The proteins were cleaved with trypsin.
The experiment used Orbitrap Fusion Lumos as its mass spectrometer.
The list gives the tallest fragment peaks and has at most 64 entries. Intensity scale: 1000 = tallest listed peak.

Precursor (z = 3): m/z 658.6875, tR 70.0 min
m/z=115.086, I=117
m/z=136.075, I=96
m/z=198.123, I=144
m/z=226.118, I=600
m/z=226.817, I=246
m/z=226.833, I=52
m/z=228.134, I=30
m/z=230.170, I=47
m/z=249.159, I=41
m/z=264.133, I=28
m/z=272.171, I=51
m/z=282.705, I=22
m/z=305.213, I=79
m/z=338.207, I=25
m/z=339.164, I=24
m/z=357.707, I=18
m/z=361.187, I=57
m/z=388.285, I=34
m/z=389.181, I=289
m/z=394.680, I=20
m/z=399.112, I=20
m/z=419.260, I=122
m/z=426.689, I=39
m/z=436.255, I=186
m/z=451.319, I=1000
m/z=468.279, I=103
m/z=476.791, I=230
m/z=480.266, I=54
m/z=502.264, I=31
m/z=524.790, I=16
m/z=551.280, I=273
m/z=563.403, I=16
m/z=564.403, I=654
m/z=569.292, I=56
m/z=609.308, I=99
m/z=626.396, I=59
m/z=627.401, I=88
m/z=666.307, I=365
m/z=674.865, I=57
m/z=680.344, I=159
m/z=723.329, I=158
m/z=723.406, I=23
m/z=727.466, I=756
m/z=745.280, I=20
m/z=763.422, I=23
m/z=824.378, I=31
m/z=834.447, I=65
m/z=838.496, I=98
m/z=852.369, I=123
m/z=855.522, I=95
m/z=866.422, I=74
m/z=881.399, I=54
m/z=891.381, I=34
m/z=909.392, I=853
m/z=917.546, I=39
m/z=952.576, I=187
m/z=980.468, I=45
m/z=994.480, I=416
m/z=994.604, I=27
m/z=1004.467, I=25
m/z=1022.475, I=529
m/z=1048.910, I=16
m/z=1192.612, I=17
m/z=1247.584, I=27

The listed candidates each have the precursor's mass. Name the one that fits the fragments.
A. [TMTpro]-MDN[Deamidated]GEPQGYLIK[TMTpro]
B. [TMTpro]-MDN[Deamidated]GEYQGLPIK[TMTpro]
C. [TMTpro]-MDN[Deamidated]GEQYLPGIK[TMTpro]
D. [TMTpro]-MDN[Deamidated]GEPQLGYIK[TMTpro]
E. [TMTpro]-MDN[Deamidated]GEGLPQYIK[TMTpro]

Chosen: E ([TMTpro]-MDN[Deamidated]GEGLPQYIK[TMTpro]). In terms of matched b and y ions, the counts are 8 for A, 8 for B, 8 for C, 10 for D and 15 for E.

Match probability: 0.99
Annotation: y1 at 451.319; y2 at 564.403; y2^2 at 282.705; y3 at 727.466; y4 at 855.522; y5 at 952.576; y5^2 at 476.791; b1 at 436.255; b2 at 551.280; b3 at 666.307; b4 at 723.329; b5 at 852.369; b6 at 909.392; b7 at 1022.475; b9 at 1247.584; y4-17 at 838.496; y5-17^2 at 468.279; b6-18 at 891.381; b7-18 at 1004.467; a5 at 824.378; a6 at 881.399; a7 at 994.480; internal-PQ-28 at 198.123; internal-PQ at 226.118; internal-PQY at 389.181; internal-LPQY at 502.264; Imm-Y at 136.075; intact tag at 305.213